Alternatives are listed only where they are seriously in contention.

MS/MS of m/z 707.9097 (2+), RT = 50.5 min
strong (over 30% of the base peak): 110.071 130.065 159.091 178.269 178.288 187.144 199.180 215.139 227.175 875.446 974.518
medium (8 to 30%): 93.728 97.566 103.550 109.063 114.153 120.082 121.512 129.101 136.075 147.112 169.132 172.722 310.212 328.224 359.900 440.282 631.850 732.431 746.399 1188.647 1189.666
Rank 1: LITIVEEVETLR
Confidence: fairly high, 90%
Modifications: none
Calculated monoisotopic mass: 1413.8079 Da
Error: -2.2 ppm
Intensity explained: 36%
Bond coverage: 5 of 11
From protein: Plectin (PLEC, Q15149)
Residues the ladder does not order: E7-R12
Ion assignments: 974.518 (y8), 199.180 (a2), 875.446 (y7), 227.175 (b2), 746.399 (y6), 310.212 (b3-H2O), 1188.647 (y10), 328.224 (b3)

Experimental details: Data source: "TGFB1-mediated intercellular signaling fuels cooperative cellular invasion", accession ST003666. The sample material stems from Homo sapiens. Experimental condition: material: conditioned medium; strain: leader subpopulation. The sample was digested using trypsin. Acquisition: HCD on Thermo Orbitrap Fusion Lumos Tribrid.